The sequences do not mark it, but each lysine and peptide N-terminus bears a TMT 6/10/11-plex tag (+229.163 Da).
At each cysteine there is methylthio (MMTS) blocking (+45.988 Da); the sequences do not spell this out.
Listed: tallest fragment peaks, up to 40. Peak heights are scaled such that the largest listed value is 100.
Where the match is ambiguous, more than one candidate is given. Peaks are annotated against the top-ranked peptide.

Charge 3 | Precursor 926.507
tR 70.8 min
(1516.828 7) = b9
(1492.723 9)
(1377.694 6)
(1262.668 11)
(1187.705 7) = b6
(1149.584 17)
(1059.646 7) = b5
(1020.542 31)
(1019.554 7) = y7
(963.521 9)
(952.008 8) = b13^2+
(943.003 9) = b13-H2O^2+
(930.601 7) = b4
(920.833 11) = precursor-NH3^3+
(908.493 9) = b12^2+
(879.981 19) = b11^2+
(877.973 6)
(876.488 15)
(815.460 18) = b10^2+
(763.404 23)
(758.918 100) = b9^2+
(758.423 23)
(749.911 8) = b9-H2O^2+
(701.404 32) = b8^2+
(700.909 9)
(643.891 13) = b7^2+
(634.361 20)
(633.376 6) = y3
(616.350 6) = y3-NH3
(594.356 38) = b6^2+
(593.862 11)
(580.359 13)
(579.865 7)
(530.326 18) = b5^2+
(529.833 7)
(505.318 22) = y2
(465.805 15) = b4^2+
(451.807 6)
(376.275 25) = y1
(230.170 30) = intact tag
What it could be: {"TKLEQ(+0.98)QVDDLEGSLEQEK": "95%"}
Formula: C111[13C]12H204N25[15N]3O43
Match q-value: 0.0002

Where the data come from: This one is from Mus musculus. Conditions of this sample: strain: C57BL/6J; material: quadriceps muscle; extract: TiO2 phosphopeptide enrichment (acetyl-lysine flow-through); sex: female; mixed groups: young, aged, aged + Corylin, pooled reference. Proteolytic enzyme: trypsin. Mass spectrometer: Orbitrap Fusion Lumos.